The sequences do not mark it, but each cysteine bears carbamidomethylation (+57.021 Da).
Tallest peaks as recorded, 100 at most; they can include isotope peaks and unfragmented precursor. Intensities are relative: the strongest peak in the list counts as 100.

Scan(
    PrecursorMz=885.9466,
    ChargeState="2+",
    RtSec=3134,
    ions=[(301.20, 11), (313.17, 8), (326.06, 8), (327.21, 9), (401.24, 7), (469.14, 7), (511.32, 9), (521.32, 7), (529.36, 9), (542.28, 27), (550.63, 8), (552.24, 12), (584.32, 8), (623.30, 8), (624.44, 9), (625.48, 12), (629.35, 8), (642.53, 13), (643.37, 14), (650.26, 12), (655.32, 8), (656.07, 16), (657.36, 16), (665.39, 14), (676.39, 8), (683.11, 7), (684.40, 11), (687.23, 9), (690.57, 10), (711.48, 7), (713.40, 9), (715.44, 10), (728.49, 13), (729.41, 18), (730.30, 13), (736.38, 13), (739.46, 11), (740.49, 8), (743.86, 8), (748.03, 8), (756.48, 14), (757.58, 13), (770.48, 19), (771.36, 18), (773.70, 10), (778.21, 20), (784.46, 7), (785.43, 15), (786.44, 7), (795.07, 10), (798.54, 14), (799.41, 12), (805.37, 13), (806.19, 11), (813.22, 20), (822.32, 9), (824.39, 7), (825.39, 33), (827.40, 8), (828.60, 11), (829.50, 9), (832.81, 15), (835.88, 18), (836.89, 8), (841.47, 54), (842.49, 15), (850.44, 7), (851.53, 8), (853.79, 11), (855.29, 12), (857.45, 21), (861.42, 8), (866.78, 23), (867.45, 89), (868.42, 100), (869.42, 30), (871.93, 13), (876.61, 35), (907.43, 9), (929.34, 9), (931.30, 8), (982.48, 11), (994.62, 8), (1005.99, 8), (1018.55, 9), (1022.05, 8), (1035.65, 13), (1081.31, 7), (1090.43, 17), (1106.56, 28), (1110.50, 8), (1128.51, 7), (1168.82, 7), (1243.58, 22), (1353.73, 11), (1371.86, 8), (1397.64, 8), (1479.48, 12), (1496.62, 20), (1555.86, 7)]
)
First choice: LAQSQHAQEQEFVQK (99%)
Formula: C76H119N23O26
Theoretical neutral mass: 1769.8697 Da
Precursor mass error: +5.1 ppm
Backbone bonds with an ion: 10 of 14
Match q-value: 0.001
Protein: non-specific serine/threonine protein kinase (SLK, A0A8C0P9J7)
Species: Canis lupus
Measured neutral mass: 1769.879 Da
Peptide ends: one end was not made by the enzyme
What each peak is: 313.17 [b3], 511.32 [b5-NH3], 521.32 [y4], 650.26 [y5], 665.39 [b6], 736.38 [b7], 778.21 [y6], 876.61 [parent-H2O^2+], 907.43 [y7], 1035.65 [y8], 1106.56 [y9], 1243.58 [y10], 1397.64 [b12], 1496.62 [b13]

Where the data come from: Source species: Canis lupus familiaris. Sample details: strain: MDCK; material: extracellular vesicles from conditioned medium; medium: MEM with 5% exosome-depleted FBS; extract: ultracentrifugation pellet, tryptic digest. Digestion was done with trypsin. The spectra were recorded on LTQ Orbitrap Elite. The fragment scans are low resolution (about ±0.5 m/z).